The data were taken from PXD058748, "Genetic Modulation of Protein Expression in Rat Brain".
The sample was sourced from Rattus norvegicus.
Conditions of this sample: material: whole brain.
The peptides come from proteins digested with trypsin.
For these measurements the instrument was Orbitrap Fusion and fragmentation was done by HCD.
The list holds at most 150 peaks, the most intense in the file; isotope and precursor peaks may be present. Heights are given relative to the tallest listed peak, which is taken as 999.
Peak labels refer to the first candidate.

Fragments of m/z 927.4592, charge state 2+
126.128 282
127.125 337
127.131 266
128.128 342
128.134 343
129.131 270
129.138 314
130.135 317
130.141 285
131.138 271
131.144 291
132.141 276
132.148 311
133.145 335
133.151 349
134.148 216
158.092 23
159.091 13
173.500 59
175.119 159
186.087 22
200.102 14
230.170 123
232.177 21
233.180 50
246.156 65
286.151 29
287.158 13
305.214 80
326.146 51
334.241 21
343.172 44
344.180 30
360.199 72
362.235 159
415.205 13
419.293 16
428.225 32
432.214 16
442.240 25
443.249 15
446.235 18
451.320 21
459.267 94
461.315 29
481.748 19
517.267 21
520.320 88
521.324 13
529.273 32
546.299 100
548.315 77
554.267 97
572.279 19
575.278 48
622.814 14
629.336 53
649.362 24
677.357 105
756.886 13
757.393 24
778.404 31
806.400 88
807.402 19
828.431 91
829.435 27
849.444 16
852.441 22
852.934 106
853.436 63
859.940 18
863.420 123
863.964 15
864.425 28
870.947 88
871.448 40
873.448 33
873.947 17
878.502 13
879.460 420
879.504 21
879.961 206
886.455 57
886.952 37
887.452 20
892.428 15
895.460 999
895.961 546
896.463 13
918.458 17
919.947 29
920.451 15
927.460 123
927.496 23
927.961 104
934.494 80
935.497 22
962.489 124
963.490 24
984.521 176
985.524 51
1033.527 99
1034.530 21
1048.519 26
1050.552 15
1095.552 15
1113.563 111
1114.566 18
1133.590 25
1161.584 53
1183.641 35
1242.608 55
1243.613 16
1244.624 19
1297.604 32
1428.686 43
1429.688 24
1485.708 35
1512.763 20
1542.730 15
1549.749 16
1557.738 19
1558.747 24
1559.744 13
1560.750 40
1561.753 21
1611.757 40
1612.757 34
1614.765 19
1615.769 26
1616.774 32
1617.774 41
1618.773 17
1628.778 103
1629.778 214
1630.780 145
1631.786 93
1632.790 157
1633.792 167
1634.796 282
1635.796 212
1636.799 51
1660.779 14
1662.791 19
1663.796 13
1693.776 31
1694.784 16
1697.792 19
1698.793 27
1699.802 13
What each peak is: 895.46 (precursor-CH4SO++); 895.96 (precursor-CH4SO++ iso1); 133.15 (reporter); 128.13 (reporter); 128.13 (reporter); 127.13 (reporter); 133.15 (reporter); 130.14 (reporter); 129.14 (reporter); 132.15 (reporter); 131.14 (reporter); 130.14 (reporter); 126.13 (reporter); 132.14 (reporter); 131.14 (reporter); 129.13 (reporter); 127.13 (reporter); 134.15 (reporter); 984.52 (y10-CH4SO); 175.12 (y1); 362.24 (b1); 962.49 (b6); 927.46 (precursor++); 863.42 (b5); 1113.56 (y11-CH4SO); 677.36 (b3); 927.96 (precursor++ iso1); 546.30 (y5); 1033.53 (b7); 459.27 (y4); 828.43 (y8-CH4SO); 806.40 (b4); 520.32 (a2); 934.49 (a6); 305.21 (whole tag); 548.32 (b2); 360.20 (y3); 1242.61 (y12-CH4SO); 1161.58 (b8); 629.34 (y6-CH4SO); 985.52 (y10-CH4SO iso1); 343.17 (y3-NH3); 1428.69 (y13-CH4SO); 529.27 (y5-NH3); 778.40 (a4); 286.15 (y2-NH3); 864.43 (b5 iso1); 829.44 (y8-CH4SO iso1); 1048.52 (y10); 1133.59 (a8); 442.24 (y4-NH3); 649.36 (a3); 757.39 (y7-CH4SO); 1429.69 (y13-CH4SO iso1); 963.49 (b6 iso1); 927.50 (y9-CH4SO); 158.09 (y1-NH3); 935.50 (a6 iso1); 334.24 (a1); 1034.53 (b7 iso1); 807.40 (b4 iso1); 1244.62 (b9-CH4SO); 1114.57 (y11-CH4SO iso1); 918.46 (precursor-H2O++); 1243.61 (y12-CH4SO iso1); 892.43 (y8); 521.32 (a2 iso1); 159.09 (immonium W); 896.46 (precursor-CH4SO++ iso2)
Candidates:
1. (tmtpro)-GWEEGVAQM(ox)SVGQR: 99%
Formula: C72[13C]7H125N21[15N]2O26S | Calculated monoisotopic mass: 1852.9062 Da | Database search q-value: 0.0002 | Protein: Peptidyl-prolyl cis-trans isomerase FKBP1A (Fkbp1a, Q62658) | Residues: 59-72 | Protein's organism: Rattus norvegicus | Order not shown by the fragments: G12-Q13